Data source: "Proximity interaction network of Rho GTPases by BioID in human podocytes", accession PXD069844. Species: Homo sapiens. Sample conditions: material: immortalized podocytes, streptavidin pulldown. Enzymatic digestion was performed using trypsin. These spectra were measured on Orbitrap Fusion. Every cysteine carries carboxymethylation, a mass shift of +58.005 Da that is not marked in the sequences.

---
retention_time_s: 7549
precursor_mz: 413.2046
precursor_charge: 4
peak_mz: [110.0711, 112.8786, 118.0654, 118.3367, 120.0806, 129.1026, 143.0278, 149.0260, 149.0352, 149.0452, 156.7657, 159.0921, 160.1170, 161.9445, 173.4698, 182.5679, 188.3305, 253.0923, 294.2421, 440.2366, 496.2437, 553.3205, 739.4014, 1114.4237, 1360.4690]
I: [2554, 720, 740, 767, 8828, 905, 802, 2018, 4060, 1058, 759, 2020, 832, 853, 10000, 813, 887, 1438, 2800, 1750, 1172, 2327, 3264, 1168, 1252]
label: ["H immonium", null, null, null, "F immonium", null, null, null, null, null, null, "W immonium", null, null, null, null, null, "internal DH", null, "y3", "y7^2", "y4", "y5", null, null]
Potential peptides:
  FPDWLDHWLQHR, probability 90%
PTMs: none
Elemental formula: C79H104N22O18
Theoretical neutral mass: 1648.7899 Da
Explained intensity: 43%
Bond coverage: 4 of 11
Protein: Metalloreductase STEAP3 (STEAP3, Q658P3)
Protein positions: 291-302
Order not fixed by the main ion series: F1-L5, D6-H7, Q10-R12